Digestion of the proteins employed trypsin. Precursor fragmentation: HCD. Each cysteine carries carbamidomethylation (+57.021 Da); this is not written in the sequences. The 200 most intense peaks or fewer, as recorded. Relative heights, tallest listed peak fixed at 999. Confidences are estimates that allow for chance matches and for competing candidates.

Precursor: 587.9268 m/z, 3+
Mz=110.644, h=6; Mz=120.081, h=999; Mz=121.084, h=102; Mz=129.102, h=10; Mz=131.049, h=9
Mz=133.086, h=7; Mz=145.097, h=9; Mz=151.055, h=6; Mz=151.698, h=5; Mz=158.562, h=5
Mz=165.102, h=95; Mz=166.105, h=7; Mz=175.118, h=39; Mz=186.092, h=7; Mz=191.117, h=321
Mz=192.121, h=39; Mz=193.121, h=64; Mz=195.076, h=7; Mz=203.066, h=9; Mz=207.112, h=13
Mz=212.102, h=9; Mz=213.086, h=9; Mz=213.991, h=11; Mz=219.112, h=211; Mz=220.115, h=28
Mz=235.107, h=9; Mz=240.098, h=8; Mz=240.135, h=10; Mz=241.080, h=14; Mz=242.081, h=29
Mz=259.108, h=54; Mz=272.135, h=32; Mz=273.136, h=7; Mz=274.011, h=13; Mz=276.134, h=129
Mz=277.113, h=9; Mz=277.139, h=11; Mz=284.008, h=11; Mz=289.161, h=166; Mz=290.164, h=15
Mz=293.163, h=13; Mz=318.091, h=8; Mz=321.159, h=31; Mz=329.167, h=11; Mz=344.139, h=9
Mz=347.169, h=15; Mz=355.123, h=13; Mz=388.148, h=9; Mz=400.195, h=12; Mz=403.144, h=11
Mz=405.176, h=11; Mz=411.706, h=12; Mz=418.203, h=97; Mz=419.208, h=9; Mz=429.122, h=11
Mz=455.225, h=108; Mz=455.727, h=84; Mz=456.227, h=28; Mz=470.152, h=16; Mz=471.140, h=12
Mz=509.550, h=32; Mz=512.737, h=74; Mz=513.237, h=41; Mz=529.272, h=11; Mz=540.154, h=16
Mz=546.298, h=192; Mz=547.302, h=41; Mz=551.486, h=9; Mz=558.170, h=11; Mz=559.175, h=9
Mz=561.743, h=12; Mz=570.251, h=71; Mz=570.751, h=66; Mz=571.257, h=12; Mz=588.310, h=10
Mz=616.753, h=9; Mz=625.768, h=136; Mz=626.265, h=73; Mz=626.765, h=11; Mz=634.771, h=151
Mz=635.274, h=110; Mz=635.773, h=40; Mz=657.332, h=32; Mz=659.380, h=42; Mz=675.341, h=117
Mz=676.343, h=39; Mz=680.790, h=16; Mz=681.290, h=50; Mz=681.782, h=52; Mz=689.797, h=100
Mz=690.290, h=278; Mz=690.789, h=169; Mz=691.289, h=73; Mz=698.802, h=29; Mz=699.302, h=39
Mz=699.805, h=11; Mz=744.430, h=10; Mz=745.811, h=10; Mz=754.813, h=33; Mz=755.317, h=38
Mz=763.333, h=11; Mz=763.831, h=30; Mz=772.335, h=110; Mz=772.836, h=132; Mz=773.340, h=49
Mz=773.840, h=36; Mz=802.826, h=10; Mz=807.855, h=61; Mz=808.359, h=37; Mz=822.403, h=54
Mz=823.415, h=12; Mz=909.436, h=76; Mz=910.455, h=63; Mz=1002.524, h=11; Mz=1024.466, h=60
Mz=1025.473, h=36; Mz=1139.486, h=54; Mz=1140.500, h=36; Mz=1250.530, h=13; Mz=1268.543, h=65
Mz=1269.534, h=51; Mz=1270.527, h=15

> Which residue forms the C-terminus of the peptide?
R = arginine.

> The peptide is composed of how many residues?
Number of residues: 14.

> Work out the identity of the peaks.
m/z 175.118: y1 +R
m/z 289.161: y2 +N
m/z 418.203: y3 +E
m/z 546.298: y4 +K
m/z 675.341: y5 +E
m/z 822.403: y6 +F
m/z 411.706: y6^2+
m/z 909.436: y7 +S
m/z 455.225: y7^2+
m/z 1024.466: y8 +D
m/z 512.737: y8^2+
m/z 1139.486: y9 +D
m/z 570.251: y9^2+
m/z 1268.543: y10 +E
m/z 634.771: y10^2+
m/z 698.802: y11^2+ +Q
m/z 772.335: y12^2+ +F
m/z 807.855: y13^2+ +A
m/z 219.112: b2 +FA
m/z 272.135: y2-17
m/z 400.195: y3-18
m/z 529.272: y4-17
m/z 657.332: y5-18
m/z 329.167: y5-18^2+
m/z 1250.530: y10-18
m/z 625.768: y10-18^2+
m/z 689.797: y11-18^2+
m/z 690.290: y11-17^2+
m/z 763.333: y12-18^2+
m/z 191.117: a2
m/z 203.066: internal DS
m/z 207.112: internal SF-28
m/z 235.107: internal SF
m/z 276.134: internal FQ
m/z 318.091: internal DDS
m/z 347.169: internal AFQ
m/z 405.176: internal FQE
m/z 120.081: Imm-F
m/z 121.084: Imm-F 13C
m/z 192.121: a2 13C
m/z 220.115: b2 13C
m/z 273.136: y2-17 13C
m/z 277.139: internal FQ 13C
m/z 290.164: y2 13C
m/z 419.208: y3 13C
m/z 455.727: y7^2+ 13C
m/z 456.227: y7^2+ 13C2
m/z 513.237: y8^2+ 13C
m/z 547.302: y4 13C
m/z 570.751: y9^2+ 13C
m/z 571.257: y9^2+ 13C2
m/z 626.265: y10-18^2+ 13C
m/z 626.765: y10-18^2+ 13C2
m/z 635.274: y10^2+ 13C
m/z 635.773: y10^2+ 13C2
m/z 676.343: y5 13C
m/z 690.789: y11-17^2+ 13C
m/z 691.289: y11-17^2+ 13C2
m/z 699.302: y11^2+ 13C
m/z 699.805: y11^2+ 13C2
m/z 772.836: y12^2+ 13C
m/z 773.340: y12^2+ 13C2
m/z 773.840: y12^2+ 13C3
m/z 808.359: y13^2+ 13C
m/z 1025.473: y8 13C

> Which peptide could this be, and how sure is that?
FAFQEDDSFEKENR
Probability correct: 0.99

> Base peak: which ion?
m/z 120.081 represents Imm-F, namely the immonium ion of phenylalanine.

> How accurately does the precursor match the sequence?
m/z calculated: 587.9287. Resulting error: -3.2 ppm.

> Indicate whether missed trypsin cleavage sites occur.
Cleavage did not occur after K11; the total is 1.